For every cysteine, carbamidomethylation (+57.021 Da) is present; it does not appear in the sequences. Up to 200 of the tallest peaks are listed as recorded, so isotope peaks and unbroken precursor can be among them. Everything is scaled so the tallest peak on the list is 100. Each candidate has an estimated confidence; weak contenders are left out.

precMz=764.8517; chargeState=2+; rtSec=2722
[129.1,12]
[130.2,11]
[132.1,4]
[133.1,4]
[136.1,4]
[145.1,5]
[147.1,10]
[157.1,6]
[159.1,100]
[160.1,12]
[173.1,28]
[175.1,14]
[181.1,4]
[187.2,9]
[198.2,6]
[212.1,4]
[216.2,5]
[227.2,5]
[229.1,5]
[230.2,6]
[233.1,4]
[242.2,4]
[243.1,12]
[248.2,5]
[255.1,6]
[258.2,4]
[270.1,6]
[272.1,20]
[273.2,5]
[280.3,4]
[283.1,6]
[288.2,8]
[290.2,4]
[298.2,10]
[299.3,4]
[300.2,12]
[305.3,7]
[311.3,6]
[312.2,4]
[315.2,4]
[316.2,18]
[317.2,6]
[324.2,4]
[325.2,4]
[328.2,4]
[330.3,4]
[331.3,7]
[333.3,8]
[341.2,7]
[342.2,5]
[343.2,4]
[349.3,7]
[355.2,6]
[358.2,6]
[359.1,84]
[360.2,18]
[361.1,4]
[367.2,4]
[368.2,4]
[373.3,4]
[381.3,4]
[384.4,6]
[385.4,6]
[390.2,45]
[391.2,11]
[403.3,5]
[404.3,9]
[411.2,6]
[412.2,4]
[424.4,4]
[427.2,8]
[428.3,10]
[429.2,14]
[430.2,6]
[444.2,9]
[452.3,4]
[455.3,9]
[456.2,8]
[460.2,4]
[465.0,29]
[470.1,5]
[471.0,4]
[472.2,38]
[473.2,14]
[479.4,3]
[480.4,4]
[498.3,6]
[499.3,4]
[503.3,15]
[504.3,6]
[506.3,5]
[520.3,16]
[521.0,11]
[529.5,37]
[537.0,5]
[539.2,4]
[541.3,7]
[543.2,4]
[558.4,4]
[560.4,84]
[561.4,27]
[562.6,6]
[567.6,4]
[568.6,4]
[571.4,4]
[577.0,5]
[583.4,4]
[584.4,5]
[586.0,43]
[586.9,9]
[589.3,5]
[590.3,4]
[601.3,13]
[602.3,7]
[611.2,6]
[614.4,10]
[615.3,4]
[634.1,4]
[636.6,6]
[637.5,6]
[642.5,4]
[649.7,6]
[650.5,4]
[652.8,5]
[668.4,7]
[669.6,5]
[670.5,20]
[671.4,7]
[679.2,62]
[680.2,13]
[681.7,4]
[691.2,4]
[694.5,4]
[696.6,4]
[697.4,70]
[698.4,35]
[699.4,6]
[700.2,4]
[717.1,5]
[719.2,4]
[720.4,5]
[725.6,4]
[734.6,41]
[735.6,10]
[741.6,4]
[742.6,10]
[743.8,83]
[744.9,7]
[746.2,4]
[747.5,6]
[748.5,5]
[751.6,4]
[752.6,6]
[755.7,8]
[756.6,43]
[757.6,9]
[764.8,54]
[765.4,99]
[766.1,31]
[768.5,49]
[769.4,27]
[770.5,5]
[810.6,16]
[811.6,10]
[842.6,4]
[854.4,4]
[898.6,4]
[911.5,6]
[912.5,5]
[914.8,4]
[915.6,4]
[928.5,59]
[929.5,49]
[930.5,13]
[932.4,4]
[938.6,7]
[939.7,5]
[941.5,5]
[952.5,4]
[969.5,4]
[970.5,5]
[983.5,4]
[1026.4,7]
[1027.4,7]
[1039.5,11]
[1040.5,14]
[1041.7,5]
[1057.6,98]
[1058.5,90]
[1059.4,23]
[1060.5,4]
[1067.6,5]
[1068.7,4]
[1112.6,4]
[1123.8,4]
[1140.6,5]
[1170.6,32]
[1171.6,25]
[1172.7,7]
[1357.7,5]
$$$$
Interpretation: (+43.01)-EWIECAHGIGGTR
Posterior probability: 0.90
Modifications: carbamylation on the N-terminus; Molecular formula: C64H97N21O21S; Calculated mass: 1527.6889 Da; Backbone bonds with an ion: 11 of 12; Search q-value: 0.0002; Protein match: NADH dehydrogenase [ubiquinone] iron-sulfur protein 5 (Ndufs5, Q99LY9); Species: Mus musculus; Neutral mass: 1527.689 Da; Residues whose order the peaks leave open: G11-T12
Peak identities: 145.1 (a1), 157.1 (y1-H2O), 159.1 (W immonium), 173.1 (b1), 175.1 (y1), 258.2 (y2-H2O), 315.2 (y3-H2O), 316.2 (y3-NH3), 331.3 (a2), 333.3 (y3), 341.2 (b2-H2O), 359.1 (b2), 360.2 (b2 M+1), 390.2 (y4), 391.2 (y4 M+1), 444.2 (a3), 465.0 (y9²⁺), 472.2 (b3), 473.2 (b3 M+1), 503.3 (y5), 504.3 (y5 M+1), 520.3 (y10-H2O²⁺), 529.5 (y10²⁺), 560.4 (y6), 561.4 (y6 M+1), 586.0 (y11²⁺), 601.3 (b4), 602.3 (b4 M+1), 679.2 (y12²⁺), 697.4 (y7), 698.4 (y7 M+1), 768.5 (y8), 769.4 (y8 M+1), 928.5 (y9), 1026.4 (b8), 1039.5 (y10-H2O), 1040.5 (y10-NH3), 1041.7 (y10-NH3 M+1), 1057.6 (y10), 1170.6 (y11), 1171.6 (y11 M+1)

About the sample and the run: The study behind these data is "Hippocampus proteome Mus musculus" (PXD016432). The sample comes from Mus musculus. Enzyme: trypsin. Acquired on Orbitrap Fusion ETD with HCD. Expect fragment mass errors of up to 0.5 m/z.